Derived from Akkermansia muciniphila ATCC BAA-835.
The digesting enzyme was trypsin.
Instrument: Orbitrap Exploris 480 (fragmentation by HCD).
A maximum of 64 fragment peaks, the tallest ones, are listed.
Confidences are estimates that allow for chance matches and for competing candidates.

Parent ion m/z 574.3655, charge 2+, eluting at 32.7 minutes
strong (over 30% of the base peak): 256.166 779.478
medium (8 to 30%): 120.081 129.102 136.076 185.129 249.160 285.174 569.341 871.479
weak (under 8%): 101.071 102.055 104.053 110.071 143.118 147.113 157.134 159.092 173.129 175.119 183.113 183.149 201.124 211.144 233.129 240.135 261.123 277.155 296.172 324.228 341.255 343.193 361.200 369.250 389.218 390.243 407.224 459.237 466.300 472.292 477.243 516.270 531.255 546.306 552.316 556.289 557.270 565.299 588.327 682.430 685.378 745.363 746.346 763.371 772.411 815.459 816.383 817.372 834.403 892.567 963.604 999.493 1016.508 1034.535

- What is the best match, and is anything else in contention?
  LAALPLPPSIR (confidence 0.99)

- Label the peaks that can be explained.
  a2 at 157.134, SI-CO internal at 173.129, y1 at 175.119, SI-H2O internal at 183.113, LP-CO internal at 183.149, b2 at 185.129, SI internal at 201.124, LP internal at 211.144, b3 at 256.166, y5++ at 285.174, LPL internal at 324.228, a4 at 341.255, b4 at 369.250, y7++ at 390.243, b5 at 466.300, y4 at 472.292, y5-NH3 at 552.316, y5 at 569.341, y6 at 682.430, y7 at 779.478, y8 at 892.567, y9 at 963.604